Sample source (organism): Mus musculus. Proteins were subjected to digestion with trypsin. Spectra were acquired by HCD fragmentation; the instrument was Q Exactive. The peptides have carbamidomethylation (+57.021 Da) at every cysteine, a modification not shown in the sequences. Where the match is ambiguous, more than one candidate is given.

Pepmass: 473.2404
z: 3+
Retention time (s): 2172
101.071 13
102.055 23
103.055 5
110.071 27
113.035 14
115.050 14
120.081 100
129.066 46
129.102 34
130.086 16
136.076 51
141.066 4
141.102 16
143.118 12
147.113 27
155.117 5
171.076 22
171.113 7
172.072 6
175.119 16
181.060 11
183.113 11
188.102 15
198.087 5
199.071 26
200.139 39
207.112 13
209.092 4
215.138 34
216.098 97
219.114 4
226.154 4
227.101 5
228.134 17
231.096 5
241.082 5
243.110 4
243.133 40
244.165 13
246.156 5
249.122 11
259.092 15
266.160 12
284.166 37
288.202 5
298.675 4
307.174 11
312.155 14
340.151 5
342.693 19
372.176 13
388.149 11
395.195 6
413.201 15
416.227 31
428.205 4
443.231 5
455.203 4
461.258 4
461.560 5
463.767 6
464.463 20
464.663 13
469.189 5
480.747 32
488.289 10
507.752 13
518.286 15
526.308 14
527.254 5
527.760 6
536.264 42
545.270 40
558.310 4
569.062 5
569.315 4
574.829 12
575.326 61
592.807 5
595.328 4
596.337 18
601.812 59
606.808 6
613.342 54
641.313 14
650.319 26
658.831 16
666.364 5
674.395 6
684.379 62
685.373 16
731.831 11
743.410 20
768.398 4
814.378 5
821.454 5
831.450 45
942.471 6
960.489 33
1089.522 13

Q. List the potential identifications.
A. TNLEEFASK(+114.04)HK (near certain)

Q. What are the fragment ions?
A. 102.055 is imm. E, 110.071 is imm. H, 120.081 is imm. F, 129.102 is y1-H2O, 130.086 is y1-NH3, 147.113 is y1, 188.102 is a2, 198.087 is b2-H2O, 199.071 is b2-NH3, 200.139 is internal NL-CO, 215.138 is internal LE-CO, 216.098 is b2, 219.114 is internal FA, 228.134 is internal NL, 231.096 is internal EE-CO, 241.082 is internal EE-H2O, 243.133 is internal LE, 259.092 is internal EE, 266.160 is y2-H2O, 307.174 is y4^2+, 312.155 is b3-NH3, 342.693 is y5^2+, 372.176 is internal LEE, 416.227 is y6^2+, 480.747 is y7^2+, 526.308 is y3, 536.264 is y8-H2O^2+, 545.270 is y8^2+, 592.807 is y9-H2O^2+, 595.328 is y4-H2O, 601.812 is y9^2+, 613.342 is y4, 650.319 is y10-NH3^2+, 658.831 is y10^2+, 666.364 is y5-H2O, 684.379 is y5, 831.450 is y6, 942.471 is y7-H2O, 960.489 is y7, 1089.522 is y8

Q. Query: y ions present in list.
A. y1, y3, y4, y5, y6, y7, y8, y9 and y10.

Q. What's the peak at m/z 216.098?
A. Assignment for m/z 216.098: b2, i.e. the first 2 residues (TN), charge 1+.

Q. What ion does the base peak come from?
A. You are looking at imm. F at m/z 120.081, which corresponds to the immonium ion of phenylalanine.